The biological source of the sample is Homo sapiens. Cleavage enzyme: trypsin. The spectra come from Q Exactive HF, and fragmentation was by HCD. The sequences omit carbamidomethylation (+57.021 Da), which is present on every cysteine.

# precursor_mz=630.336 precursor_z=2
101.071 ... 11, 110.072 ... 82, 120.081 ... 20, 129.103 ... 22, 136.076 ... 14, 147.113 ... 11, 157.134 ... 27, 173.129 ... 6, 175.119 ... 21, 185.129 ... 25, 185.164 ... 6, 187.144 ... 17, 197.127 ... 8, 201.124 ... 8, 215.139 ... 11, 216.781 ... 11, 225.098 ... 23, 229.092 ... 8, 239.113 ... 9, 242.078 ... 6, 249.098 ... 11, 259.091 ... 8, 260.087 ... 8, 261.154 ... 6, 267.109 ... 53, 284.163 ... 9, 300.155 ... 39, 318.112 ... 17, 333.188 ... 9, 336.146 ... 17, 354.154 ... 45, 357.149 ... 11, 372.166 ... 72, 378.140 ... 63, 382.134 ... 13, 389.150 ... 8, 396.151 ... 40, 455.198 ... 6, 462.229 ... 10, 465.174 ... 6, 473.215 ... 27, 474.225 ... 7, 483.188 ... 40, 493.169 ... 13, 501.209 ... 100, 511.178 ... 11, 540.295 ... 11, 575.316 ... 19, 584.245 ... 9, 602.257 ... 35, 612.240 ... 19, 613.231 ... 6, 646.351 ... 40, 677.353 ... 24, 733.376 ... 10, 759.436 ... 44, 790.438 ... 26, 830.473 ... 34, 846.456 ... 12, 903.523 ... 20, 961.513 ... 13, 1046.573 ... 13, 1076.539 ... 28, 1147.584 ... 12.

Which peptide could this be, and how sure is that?
NNQLLHFAFR
Chance of being right: 99%

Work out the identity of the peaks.
101.071 imm Q, 110.072 imm H, 120.081 imm F, 175.119 y1, 229.092 b2, 357.149 b3, 540.295 y4, 677.353 y5, 790.438 y6, 903.523 y7